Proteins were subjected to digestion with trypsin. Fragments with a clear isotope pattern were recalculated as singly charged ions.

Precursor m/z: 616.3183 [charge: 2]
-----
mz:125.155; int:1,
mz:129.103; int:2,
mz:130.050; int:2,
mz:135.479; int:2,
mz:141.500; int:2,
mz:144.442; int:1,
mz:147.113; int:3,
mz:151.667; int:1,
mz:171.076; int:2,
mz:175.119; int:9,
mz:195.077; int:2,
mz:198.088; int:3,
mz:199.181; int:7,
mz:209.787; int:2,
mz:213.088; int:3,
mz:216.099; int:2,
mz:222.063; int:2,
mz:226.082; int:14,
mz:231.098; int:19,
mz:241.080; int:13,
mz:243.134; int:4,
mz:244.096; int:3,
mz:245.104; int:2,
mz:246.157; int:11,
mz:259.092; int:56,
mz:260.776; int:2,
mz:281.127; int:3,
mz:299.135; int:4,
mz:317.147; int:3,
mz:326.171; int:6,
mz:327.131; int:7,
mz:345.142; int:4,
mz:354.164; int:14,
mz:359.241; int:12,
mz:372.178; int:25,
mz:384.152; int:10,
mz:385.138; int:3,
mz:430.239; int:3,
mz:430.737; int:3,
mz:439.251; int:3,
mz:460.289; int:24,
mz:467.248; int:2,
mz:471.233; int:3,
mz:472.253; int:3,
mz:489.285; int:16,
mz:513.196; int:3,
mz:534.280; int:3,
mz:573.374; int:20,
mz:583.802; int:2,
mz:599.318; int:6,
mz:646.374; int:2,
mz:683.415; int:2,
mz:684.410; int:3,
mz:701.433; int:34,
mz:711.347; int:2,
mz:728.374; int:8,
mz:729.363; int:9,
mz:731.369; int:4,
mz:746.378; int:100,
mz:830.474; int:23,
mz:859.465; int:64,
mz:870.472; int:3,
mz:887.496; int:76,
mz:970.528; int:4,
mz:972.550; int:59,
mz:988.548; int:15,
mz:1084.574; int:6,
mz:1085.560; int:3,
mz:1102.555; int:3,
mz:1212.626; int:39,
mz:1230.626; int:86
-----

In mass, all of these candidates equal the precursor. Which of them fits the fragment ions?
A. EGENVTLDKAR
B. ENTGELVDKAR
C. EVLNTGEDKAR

It's B: ENTGELVDKAR. Count of matched b and y ions: 3 for A, 9 for B and 3 for C.

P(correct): 0.99
Labelled peaks:
* 175.119 = y1
* 246.157 = y2
* 489.285 = y4
* 701.433 = y6
* 830.474 = y7
* 887.496 = y8
* 988.548 = y9
* 244.096 = b2
* 345.142 = b3
* 472.253 = y4-NH3
* 683.415 = y6-H2O
* 684.410 = y6-NH3
* 870.472 = y8-NH3
* 970.528 = y9-H2O
* 1084.574 = y10-H2O
* 1085.560 = y10-NH3
* 226.082 = b2-H2O
* 327.131 = b3-H2O
* 384.152 = b4-H2O
* 385.138 = b4-NH3
* 513.196 = b5-H2O
* 216.099 = a2
* 317.147 = a3